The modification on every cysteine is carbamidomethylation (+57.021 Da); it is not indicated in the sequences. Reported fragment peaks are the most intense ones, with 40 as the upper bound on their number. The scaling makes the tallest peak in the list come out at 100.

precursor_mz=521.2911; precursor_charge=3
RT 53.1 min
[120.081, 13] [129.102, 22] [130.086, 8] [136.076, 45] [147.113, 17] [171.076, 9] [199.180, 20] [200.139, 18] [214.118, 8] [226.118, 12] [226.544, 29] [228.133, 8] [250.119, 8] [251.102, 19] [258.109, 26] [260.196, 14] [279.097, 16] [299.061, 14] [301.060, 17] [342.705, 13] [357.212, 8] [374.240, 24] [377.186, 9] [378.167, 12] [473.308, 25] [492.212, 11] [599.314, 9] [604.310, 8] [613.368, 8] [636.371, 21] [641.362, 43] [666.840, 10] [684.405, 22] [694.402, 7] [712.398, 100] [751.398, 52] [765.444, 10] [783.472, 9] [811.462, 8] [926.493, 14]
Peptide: LIREEAVDYVNIK
Certainty: 0.99
Modifications: none | Calculated monoisotopic mass: 1560.8512 Da | Intensity explained: 74% | Species: Fervidobacterium changbaicum | Observed mass: 1560.851 Da | Order not fixed by the main ion series: L1-E5
Peak labels: 129.102 [y1-H2O] | 130.086 [y1-NH3] | 136.076 [imm(Y)] | 147.113 [y1] | 199.180 [a2] | 200.139 [internal-NI-CO] | 214.118 [internal-VN] | 228.133 [internal-NI] | 251.102 [internal-DY-CO] | 260.196 [y2] | 279.097 [internal-DY] | 357.212 [y3-NH3] | 374.240 [y3] | 378.167 [internal-VDY] | 473.308 [y4] | 492.212 [internal-DYVN] | 613.368 [a5] | 636.371 [y5] | 641.362 [b5] | 684.405 [a6] | 712.398 [b6] | 751.398 [y6] | 783.472 [a7] | 811.462 [b7] | 926.493 [b8]

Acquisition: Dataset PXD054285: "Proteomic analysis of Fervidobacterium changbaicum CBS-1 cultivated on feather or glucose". organism=Fervidobacterium changbaicum. Conditions of this sample: strain: CBS-1; genome: CP026721. The enzyme used for digestion was trypsin. Spectrometer: Orbitrap Exploris 480.